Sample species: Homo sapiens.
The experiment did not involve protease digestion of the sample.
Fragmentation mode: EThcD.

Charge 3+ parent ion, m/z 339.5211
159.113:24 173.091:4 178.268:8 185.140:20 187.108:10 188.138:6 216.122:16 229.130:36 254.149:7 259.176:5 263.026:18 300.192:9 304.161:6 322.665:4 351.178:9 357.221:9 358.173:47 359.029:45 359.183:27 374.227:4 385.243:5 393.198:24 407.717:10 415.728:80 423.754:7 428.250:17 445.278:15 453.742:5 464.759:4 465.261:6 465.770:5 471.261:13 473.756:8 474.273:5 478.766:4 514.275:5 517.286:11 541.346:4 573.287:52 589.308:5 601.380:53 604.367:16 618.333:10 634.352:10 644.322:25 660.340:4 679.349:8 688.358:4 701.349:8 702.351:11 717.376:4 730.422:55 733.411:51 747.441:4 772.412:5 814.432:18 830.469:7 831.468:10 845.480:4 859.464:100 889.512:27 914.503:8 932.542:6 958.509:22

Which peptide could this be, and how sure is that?
#1 SVIGAREER	99%

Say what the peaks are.
304.161: y2, 589.308: y4, 660.340: y5, 359.183: y6 2+, 415.728: y7 2+, 465.261: y8 2+, 573.287: z4, 644.322: z5, 322.665: z5 2+, 701.349: z6, 351.178: z6 2+, 814.432: z7, 407.717: z7 2+, 187.108: b2, 300.192: b3, 428.250: b5, 445.278: c5, 601.380: c6, 730.422: c7, 859.464: c8, 702.351: z6+H, 914.503: z8+H, 159.113: a2

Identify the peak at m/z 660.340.
m/z 660.340 is identified as y5, representing the last 5 residues (AREER), charge 1+.

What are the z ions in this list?
z4, z5, z6 and z7.

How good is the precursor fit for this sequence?
The theoretical m/z is 339.5210, which gives an error of +0.4 ppm.